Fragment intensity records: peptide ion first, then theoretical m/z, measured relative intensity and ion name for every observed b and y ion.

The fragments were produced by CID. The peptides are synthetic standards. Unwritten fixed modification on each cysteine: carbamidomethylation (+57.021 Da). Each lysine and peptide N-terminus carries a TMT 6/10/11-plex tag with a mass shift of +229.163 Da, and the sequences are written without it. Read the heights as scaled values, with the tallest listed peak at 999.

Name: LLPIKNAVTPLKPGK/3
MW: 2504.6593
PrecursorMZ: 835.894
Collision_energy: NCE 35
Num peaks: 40
343.254 320 b1
376.276 160 y1
433.297 40 y2
444.308 100 y4++
456.338 390 b2
500.850 20 y5++
512.370 70 b5++
530.350 929 y3
549.376 739 y6++
553.391 20 b3
569.392 270 b6++
599.900 260 y7++
604.910 649 b7++
649.434 50 y8++
654.444 579 b8++
666.475 50 b4
684.953 60 y9++
704.968 999 b9++
741.974 60 y10++
753.495 70 b10++
810.037 130 b11++
887.608 170 y4
920.603 150 y11++
977.145 50 y12++
988.666 719 b12++
1000.692 50 y5
1023.733 80 b5
1025.671 649 y13++
1065.703 50 b14++
1082.214 280 y14++
1097.745 769 y6
1137.776 60 b6
1198.792 380 y7
1208.813 60 b7
1297.861 120 y8
1307.881 160 b8
1368.898 30 y9
1408.929 220 b9
1482.941 50 y10
1619.066 50 b11

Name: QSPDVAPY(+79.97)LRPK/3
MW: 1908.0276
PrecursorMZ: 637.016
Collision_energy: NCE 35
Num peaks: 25
237.168 10 y2++
315.218 30 y3++
358.229 180 b1
371.760 30 y4++
376.276 150 y1
445.261 190 b2
473.328 340 y2
493.275 40 y5++
542.314 929 b3
577.320 649 y7++
626.854 999 y8++
629.430 20 y3
657.341 879 b4
684.368 180 y9++
718.860 240 b10++
732.894 330 y10++
742.514 20 y4
756.409 250 b5
767.387 80 b11++
776.410 240 y11++
827.446 629 b6
985.543 70 y5
1082.596 180 y6
1153.633 40 y7
1252.702 10 y8

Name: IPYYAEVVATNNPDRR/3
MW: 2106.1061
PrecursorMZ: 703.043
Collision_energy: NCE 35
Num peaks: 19
329.175 10 y5++
331.220 140 y2
343.254 120 b1
472.239 10 y8++
543.300 10 y4
571.307 80 y10++
603.370 40 b3
635.829 20 y11++
671.347 20 y12++
752.879 30 y13++
766.434 70 b4
837.471 50 b5
872.433 10 y7
882.937 999 y15++
966.513 190 b6
1065.582 70 b7
1164.650 70 b8
1235.687 40 b9
1776.901 20 b14

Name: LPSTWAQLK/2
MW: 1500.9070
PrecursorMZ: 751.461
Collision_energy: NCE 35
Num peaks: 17
343.254 320 b1
376.276 160 y1
489.360 100 y2
527.339 40 b3
531.811 10 y7++
580.337 60 y8++
617.418 100 y3
628.387 60 b4
688.456 130 y4
814.466 50 b5
874.535 100 y5
885.503 50 b6
975.582 40 y6
1013.562 80 b7
1062.615 30 y7
1126.646 90 b8
1159.667 999 y8

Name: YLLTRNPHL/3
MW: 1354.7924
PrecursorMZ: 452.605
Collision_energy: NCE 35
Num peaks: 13
269.161 30 y2
366.214 40 y3
369.206 10 y6++
438.779 120 b5++
480.257 140 y4
482.290 30 y8++
495.800 310 b6++
506.318 100 b2
544.327 490 b7++
612.856 999 b8++
619.402 50 b3
720.449 20 b4
737.405 30 y6

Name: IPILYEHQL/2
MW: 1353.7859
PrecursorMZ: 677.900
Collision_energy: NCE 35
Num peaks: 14
260.160 30 y2
343.254 210 b1
397.219 100 y3
526.262 50 y4
548.324 589 b7++
553.391 70 b3
612.353 999 b8++
666.475 130 b4
689.325 30 y5
802.409 40 y6
829.539 170 b5
958.581 470 b6
1012.546 260 y8
1095.640 180 b7